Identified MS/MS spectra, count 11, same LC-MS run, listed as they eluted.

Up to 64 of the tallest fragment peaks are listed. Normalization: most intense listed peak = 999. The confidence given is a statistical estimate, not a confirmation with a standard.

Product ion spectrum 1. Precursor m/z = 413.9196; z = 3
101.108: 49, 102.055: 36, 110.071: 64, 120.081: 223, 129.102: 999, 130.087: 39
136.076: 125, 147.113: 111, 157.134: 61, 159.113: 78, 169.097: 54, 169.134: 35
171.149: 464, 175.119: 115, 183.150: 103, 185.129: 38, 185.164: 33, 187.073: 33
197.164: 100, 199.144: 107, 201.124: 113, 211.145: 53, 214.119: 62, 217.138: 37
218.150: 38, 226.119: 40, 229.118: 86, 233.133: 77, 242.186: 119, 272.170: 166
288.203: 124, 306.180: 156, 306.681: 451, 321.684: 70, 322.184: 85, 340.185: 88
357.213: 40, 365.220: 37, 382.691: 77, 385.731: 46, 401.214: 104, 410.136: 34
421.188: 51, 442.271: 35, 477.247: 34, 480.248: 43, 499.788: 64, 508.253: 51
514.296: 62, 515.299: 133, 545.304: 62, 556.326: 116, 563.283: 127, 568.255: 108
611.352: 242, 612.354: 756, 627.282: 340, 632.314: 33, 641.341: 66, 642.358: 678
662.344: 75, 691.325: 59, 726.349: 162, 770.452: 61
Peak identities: y(1) = 175.12; y(2) = 288.20; y(4) = 545.30; y(5) = 642.36; y(5) 2+ = 321.68; y(6) = 770.45; y(6) 2+ = 385.73; y(7) 2+ = 442.27; y(8) 2+ = 499.79; y(9) 2+ = 556.33; b(2) = 242.19; b(3) = 357.21; b(3)-NH3 = 340.19; a(1) = 101.11; immonium E = 102.06
Peptide candidates:
1) KLDLKPQELR (0.99)
Modifications: none
Explained intensity: 20%
Observed mass: 1238.737 Da
Likely interfering peptide: VVM[Oxidation]DFAK [z=2] - y(1) = 147.11; b(2) = 199.14; y(2) = 218.15; y(3) = 365.22; y(4) = 480.25; y(5) = 627.28; y(6) = 726.35

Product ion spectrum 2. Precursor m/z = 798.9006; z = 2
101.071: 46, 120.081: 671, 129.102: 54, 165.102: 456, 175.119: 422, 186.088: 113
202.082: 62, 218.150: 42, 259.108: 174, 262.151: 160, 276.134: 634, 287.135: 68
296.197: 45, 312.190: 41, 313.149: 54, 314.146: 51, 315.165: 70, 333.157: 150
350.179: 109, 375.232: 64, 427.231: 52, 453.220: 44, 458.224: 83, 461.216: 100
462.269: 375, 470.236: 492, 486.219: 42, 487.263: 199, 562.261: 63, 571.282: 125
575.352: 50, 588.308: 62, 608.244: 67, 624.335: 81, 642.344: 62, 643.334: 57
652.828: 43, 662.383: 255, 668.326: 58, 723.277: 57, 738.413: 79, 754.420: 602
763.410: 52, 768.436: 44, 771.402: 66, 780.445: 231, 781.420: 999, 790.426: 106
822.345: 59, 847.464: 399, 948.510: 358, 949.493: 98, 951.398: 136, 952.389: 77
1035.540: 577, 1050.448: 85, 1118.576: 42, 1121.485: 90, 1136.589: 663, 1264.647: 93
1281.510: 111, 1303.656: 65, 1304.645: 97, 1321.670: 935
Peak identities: y(1) = 175.12; y(2) = 262.15; y(3) = 375.23; y(4) = 462.27; y(5) = 575.35; y(6) = 662.38; y(8) = 847.46; y(9) = 948.51; y(10) = 1035.54; y(11) = 1136.59; y(12) = 1264.65; y(13) = 1321.67; b(2) = 276.13; b(3) = 333.16; b(4) = 461.22; b(5) = 562.26; y(11)-H2O = 1118.58; y(13)-H2O = 1303.66; y(13)-NH3 = 1304.65; y(13)-NH3 2+ = 652.83; b(2)-NH3 = 259.11; QG internal = 186.09; GQT internal = 287.14; QGQ internal = 314.15; immonium Q = 101.07; immonium F = 120.08
Peptide candidates:
1) FQGQTSTGQSISLSR (0.99)
Modifications: none
Explained intensity: 56%
Observed mass: 1595.787 Da

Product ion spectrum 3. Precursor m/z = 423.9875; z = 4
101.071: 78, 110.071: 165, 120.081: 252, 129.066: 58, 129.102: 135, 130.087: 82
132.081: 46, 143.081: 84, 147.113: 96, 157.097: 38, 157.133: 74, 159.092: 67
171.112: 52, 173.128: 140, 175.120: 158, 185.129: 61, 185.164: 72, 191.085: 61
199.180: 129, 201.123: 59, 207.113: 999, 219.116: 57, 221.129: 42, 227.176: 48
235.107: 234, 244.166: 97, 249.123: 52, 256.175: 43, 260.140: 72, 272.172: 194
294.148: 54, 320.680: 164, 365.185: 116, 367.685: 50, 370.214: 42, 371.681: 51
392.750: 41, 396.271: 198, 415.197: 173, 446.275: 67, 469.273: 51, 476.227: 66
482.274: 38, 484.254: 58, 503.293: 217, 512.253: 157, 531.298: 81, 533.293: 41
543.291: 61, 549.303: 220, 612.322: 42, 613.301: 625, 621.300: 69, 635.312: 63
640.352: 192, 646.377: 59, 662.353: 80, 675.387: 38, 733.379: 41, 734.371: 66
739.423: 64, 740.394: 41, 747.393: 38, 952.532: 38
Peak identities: y(1) = 175.12; y(4) = 446.28; y(5) = 503.29; y(6) = 640.35; y(6) 2+ = 320.68; y(7) = 739.42; y(7) 2+ = 370.21; y(13) 3+ = 469.27; y(14) 3+ = 531.30; b(5) = 612.32; y(9)-NH3 2+ = 482.27; a(2) = 260.14; immonium Q = 101.07; immonium H = 110.07; immonium W = 159.09
Peptide candidates:
1) TWRPATQLVHGGTLR (0.99)
Modifications: none
Explained intensity: 21%
Observed mass: 1691.921 Da

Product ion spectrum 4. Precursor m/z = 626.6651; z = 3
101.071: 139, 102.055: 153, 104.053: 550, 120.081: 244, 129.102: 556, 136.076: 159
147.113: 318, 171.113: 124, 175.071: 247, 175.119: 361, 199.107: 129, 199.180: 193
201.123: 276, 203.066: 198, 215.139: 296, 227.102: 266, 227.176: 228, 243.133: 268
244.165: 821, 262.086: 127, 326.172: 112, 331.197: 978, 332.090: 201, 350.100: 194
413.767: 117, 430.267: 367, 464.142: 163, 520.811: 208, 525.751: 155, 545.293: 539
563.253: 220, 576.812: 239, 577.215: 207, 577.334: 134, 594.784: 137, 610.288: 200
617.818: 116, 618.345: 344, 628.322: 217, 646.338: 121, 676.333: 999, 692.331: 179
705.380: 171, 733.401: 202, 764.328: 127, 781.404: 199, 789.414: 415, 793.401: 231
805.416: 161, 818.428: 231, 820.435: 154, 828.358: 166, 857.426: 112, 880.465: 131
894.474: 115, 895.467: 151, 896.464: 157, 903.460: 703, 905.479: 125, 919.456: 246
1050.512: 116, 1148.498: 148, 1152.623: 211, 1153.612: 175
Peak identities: y(1) = 175.12; y(11) = 1152.62; y(11) 2+ = 576.81; y(14) 2+ = 705.38; y(16) 2+ = 818.43; b(2) = 243.13; b(15) 2+ = 781.40; a(2) = 215.14; immonium E = 102.06; immonium M = 104.05
Peptide candidates:
1) IEPEVSAPPVKDMPAAAR (0.90)
Modifications: none
Explained intensity: 16%
Observed mass: 1876.973 Da
Likely interfering peptide: DSM[Oxidation]NLMDVSPK [z=2] - y(1) = 147.11; b(2) = 203.07; y(2) = 244.17; y(3) = 331.20; b(3) = 350.10; y(4) = 430.27; b(4) = 464.14; y(5) = 545.29; y(6) = 676.33; y(7) = 789.41; y(8) = 903.46

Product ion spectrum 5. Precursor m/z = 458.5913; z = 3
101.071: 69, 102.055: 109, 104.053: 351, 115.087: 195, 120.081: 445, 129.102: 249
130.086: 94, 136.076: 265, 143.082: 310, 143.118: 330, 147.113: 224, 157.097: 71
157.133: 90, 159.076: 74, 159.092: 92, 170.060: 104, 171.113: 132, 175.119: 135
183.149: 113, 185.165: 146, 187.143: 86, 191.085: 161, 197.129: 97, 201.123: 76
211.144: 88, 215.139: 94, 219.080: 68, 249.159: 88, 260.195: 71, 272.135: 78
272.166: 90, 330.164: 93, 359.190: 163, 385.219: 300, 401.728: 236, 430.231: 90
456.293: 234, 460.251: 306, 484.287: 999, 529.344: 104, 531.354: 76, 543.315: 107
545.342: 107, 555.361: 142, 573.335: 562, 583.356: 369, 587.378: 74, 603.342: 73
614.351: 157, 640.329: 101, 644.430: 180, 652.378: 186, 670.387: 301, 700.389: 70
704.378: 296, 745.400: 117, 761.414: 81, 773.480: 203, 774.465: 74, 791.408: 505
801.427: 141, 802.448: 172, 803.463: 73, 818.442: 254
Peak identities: y(1) = 147.11; y(4) = 460.25; y(5) = 573.34; y(6) = 704.38; y(7) = 791.41; b(2) = 272.14; b(3) = 385.22; b(4) = 484.29; b(5) = 583.36; b(6) = 670.39; b(7) = 801.43; y(1)-H2O = 129.10; y(1)-NH3 = 130.09; y(2)-NH3 = 201.12; b(6)-H2O = 652.38; a(4) = 456.29; a(5) = 555.36; SM-CO internal = 191.09; SM internal = 219.08; immonium Q = 101.07; immonium M = 104.05
Peptide candidates:
1) RDLVVSMLNQAK (0.99)
Modifications: none
Explained intensity: 49%
Observed mass: 1372.752 Da
Likely interfering peptide: VGFALAPDK [z=2] - b(2) = 157.10; y(3) = 359.19; y(4) = 430.23; y(5) = 543.32; y(6) = 614.35; y(7) = 761.41; y(8) = 818.44

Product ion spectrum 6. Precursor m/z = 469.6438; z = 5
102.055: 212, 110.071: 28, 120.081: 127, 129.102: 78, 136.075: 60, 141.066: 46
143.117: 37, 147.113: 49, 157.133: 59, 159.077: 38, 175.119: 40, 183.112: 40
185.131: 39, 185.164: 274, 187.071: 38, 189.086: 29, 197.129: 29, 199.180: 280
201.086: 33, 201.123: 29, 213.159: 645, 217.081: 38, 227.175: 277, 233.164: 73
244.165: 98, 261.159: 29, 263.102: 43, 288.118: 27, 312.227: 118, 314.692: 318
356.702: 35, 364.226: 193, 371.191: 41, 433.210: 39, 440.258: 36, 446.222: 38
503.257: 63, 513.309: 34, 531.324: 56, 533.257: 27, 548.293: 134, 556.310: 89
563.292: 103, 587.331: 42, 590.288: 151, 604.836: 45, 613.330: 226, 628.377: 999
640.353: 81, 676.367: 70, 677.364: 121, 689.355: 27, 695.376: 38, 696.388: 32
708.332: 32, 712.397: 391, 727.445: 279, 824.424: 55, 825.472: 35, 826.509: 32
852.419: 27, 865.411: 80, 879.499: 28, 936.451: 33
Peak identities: y(1) = 147.11; y(2) = 244.17; y(6) = 695.38; y(8) = 879.50; y(8) 2+ = 440.26; y(10) 2+ = 548.29; y(11) 2+ = 604.84; y(12) 2+ = 640.35; b(2) = 187.07; b(9) = 865.41; b(9) 2+ = 433.21; b(10) = 936.45; b(11) 2+ = 533.26; y(1)-H2O = 129.10; y(6)-H2O = 677.36; a(2) = 159.08; immonium E = 102.06; immonium H = 110.07
Peptide candidates:
1) ADGLHLSGNAEALSEAIDKHAPK (0.90)
Modifications: none
Explained intensity: 17%
Observed mass: 2343.183 Da
Likely interfering peptide: LVVPGVTVR [z=2] - y(1) = 175.12; b(2) = 213.16; b(3) = 312.23; y(5) = 531.32; y(6) = 628.38; y(7) = 727.45; y(8) = 826.51

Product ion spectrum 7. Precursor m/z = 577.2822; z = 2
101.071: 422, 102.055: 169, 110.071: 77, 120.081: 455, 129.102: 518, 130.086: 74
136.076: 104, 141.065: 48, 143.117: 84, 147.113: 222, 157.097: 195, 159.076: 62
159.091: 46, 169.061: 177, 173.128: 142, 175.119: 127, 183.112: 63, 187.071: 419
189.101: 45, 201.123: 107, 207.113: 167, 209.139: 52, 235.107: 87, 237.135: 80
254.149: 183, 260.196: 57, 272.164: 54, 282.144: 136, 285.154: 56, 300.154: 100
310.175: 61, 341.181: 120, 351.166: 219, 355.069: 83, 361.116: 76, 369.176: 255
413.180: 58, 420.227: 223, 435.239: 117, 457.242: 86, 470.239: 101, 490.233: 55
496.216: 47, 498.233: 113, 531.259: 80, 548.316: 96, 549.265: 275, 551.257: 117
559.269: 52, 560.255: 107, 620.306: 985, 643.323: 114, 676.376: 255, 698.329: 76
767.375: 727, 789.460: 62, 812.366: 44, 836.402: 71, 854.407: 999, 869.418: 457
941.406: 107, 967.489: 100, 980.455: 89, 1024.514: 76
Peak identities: y(1) = 147.11; y(2) = 260.20; y(3) = 420.23; y(4) = 549.27; y(5) = 620.31; y(6) = 767.38; y(7) = 854.41; y(8) = 967.49; y(9) = 1024.51; b(2) = 187.07; b(3) = 300.15; y(1)-H2O = 129.10; y(1)-NH3 = 130.09; y(4)-H2O = 531.26; y(7)-H2O = 836.40; b(2)-H2O = 169.06; b(3)-H2O = 282.14; b(4)-H2O = 369.18; a(1) = 102.06; a(2) = 159.08; LS-CO internal = 173.13; LS-H2O internal = 183.11; LS internal = 201.12; SF-CO internal = 207.11; SF internal = 235.11; AEC[Carbamidomethyl] internal = 361.12; immonium F = 120.08
Peptide candidates:
1) EGLSFAEC[Carbamidomethyl]LK (0.99)
Modifications: carbamidomethylation on C8
Explained intensity: 62%
Observed mass: 1152.550 Da
Likely interfering peptide: GVQPEWFYK [z=2] - b(2) = 157.10; b(3) = 285.15; y(2) = 310.18; y(3) = 457.24; y(4) = 643.32; y(6) = 869.42

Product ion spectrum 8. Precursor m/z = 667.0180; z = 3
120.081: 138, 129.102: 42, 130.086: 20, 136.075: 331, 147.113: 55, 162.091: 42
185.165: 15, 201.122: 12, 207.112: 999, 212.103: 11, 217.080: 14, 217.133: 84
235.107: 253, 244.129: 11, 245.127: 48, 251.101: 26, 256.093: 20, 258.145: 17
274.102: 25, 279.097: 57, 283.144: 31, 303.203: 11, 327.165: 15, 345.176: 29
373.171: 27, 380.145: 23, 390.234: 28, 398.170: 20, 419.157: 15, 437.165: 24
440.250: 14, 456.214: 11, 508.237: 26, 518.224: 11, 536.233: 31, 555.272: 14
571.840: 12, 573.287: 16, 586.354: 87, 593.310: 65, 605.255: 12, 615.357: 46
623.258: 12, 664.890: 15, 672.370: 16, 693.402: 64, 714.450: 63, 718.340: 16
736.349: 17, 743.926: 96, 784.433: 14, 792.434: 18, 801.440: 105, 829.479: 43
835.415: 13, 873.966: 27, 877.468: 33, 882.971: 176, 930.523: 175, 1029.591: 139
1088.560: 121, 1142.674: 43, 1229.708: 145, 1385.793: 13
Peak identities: y(1) = 147.11; y(3) = 303.20; y(4) = 390.23; y(6) = 586.35; y(7) = 714.45; y(8) = 829.48; y(9) = 930.52; y(10) = 1029.59; y(11) = 1142.67; y(11) 2+ = 571.84; y(12) = 1229.71; y(12) 2+ = 615.36; y(13) 2+ = 664.89; y(14) = 1385.79; y(14) 2+ = 693.40; y(15) 2+ = 743.93; y(16) 2+ = 801.44; y(17) 2+ = 882.97; b(2) = 235.11; b(3) = 398.17; y(1)-H2O = 129.10; y(1)-NH3 = 130.09; y(16)-H2O 2+ = 792.43; y(17)-H2O 2+ = 873.97; a(2) = 207.11; SL internal = 201.12; DT internal = 217.08; DK internal = 244.13; YD-CO internal = 251.10; DTG-H2O internal = 256.09; TGV internal = 258.15; DTG internal = 274.10; YD internal = 279.10; TDK-H2O internal = 327.17; TDK internal = 345.18; DTGV internal = 373.17; YDT internal = 380.15; YDTG internal = 437.17; DKPV internal = 440.25; immonium F = 120.08; immonium Y = 136.08
Peptide candidates:
1) SFYDTGVSLVTDKPVSGVK (0.99)
Modifications: none
Explained intensity: 84%
Observed mass: 1998.032 Da

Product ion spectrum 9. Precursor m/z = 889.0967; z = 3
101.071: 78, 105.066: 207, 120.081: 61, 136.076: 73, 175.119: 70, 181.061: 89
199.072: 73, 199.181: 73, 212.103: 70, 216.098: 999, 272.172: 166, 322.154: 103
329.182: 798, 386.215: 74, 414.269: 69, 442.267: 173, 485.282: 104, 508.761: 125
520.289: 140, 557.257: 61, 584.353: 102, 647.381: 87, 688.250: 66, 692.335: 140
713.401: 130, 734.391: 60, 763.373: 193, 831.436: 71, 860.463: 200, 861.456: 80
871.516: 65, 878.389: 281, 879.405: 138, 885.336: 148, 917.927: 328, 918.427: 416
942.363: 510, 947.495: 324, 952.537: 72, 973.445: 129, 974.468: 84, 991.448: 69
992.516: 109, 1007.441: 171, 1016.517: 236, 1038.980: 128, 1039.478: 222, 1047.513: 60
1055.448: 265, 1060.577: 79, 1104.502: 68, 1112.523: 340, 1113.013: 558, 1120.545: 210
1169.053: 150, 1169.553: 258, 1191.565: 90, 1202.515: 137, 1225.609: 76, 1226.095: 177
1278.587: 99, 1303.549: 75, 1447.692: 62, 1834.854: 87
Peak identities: y(1) = 175.12; y(2) = 272.17; y(4) = 520.29; y(6) = 692.34; y(7) = 763.37; y(9) = 1007.44; y(11) = 1191.57; y(12) = 1278.59; y(17) = 1834.85; y(17) 2+ = 917.93; y(19) 2+ = 1038.98; y(20) 2+ = 1112.52; y(21) 2+ = 1169.05; y(22) 2+ = 1225.61; b(2) = 216.10; b(3) = 329.18; b(4) = 442.27; b(7) = 831.44; y(18)-NH3 2+ = 973.45; b(2)-NH3 = 199.07; a(4) = 414.27; PSEDK internal = 557.26; immonium Q = 101.07; immonium F = 120.08; y(17) 2+ 13C = 918.43; y(19) 2+ 13C = 1039.48; y(21) 2+ 13C = 1169.55
Peptide candidates:
1) SQLIFNQPSEDKSALEDAGDFTPR (0.99)
Modifications: none
Explained intensity: 51%
Observed mass: 2664.268 Da

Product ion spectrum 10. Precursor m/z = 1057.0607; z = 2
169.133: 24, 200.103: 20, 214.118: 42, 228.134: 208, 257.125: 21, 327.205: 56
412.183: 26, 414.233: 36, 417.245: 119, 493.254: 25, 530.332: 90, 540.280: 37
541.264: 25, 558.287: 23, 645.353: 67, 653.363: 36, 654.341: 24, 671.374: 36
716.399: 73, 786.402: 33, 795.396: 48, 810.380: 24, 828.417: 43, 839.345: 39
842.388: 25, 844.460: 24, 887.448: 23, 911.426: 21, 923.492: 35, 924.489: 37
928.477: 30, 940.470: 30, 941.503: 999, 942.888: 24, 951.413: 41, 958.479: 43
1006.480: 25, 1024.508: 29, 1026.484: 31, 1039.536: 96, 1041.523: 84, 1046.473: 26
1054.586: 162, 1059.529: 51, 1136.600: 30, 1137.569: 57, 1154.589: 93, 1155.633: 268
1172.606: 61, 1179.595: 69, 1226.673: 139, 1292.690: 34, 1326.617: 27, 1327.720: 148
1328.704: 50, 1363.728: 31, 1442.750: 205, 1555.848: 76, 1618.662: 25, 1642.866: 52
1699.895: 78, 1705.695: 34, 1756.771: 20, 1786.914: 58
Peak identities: y(4) = 417.25; y(5) = 530.33; y(6) = 645.35; y(7) = 716.40; y(8) = 844.46; y(9) = 941.50; y(10) = 1054.59; y(11) = 1155.63; y(12) = 1226.67; y(13) = 1327.72; y(14) = 1442.75; y(15) = 1555.85; y(16) = 1642.87; y(17) = 1699.90; y(18) = 1786.91; b(2) = 228.13; b(3) = 327.21; b(4) = 414.23; b(6) = 558.29; b(7) = 671.37; b(8) = 786.40; b(9) = 887.45; b(10) = 958.48; b(11) = 1059.53; b(12) = 1172.61; y(9)-H2O = 923.49; y(9)-NH3 = 924.49; b(6)-H2O = 540.28; b(6)-NH3 = 541.26; b(7)-H2O = 653.36; b(7)-NH3 = 654.34; b(10)-H2O = 940.47; b(11)-H2O = 1041.52; b(12)-H2O = 1154.59; QA internal = 200.10; NV internal = 214.12; PQAD internal = 412.18
Peptide candidates:
1) LNVSGSLDTATLPQADIGNVK (0.99)
Modifications: none
Explained intensity: 79%
Observed mass: 2112.107 Da

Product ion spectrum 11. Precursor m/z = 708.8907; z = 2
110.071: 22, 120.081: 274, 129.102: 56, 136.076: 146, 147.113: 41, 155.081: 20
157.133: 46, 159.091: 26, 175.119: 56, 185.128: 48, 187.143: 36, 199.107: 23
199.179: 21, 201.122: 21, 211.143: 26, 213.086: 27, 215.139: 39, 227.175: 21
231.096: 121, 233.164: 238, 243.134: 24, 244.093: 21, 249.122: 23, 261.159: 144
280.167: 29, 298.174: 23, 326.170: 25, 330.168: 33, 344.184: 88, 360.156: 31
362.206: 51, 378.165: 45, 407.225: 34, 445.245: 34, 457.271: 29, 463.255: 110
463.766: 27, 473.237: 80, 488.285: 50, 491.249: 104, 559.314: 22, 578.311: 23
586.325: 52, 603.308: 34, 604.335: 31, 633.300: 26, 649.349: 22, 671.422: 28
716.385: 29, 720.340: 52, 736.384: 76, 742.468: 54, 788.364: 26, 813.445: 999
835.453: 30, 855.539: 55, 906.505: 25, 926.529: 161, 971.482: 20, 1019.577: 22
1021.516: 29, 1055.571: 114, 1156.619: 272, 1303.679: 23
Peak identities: y(1) = 175.12; y(4) = 488.29; y(5) = 603.31; y(7) = 813.45; y(7) 2+ = 407.23; y(8) = 926.53; y(8) 2+ = 463.77; y(9) = 1055.57; y(10) = 1156.62; y(11) = 1303.68; b(2) = 261.16; b(3) = 362.21; b(4) = 491.25; b(5) = 604.34; b(4)-H2O = 473.24; b(5)-H2O = 586.33; a(2) = 233.16; a(4) = 463.26; LP internal = 211.14; TE-H2O internal = 213.09; EL-CO internal = 215.14; TE internal = 231.10; EL internal = 243.13; FT internal = 249.12; PLD internal = 326.17; TEL internal = 344.18; FTE-H2O internal = 360.16; FTE internal = 378.17; immonium F = 120.08
Peptide candidates:
1) LFTELPLDEIAR (0.99)
Modifications: none
Explained intensity: 73%
Observed mass: 1415.767 Da
Likely interfering peptide: LAASDGMAAVTLDAVSAASSVSK [z=3] - y(1) = 147.11; b(2) = 185.13; y(6) = 578.31; y(7) = 649.35; y(8) = 736.38; b(9) = 788.36; y(9) = 835.45; y(11) = 1021.52

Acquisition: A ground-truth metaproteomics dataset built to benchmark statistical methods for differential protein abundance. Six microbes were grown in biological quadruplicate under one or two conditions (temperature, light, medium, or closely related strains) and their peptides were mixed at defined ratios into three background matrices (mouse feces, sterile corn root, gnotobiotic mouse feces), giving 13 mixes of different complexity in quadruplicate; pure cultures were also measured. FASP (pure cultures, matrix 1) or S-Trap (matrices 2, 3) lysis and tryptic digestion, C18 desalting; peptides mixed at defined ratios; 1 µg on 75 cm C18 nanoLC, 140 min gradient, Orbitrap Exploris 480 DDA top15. The peptides come from proteins digested with trypsin. Mass spectrometer: Orbitrap Exploris 480. Fragmentation method: HCD.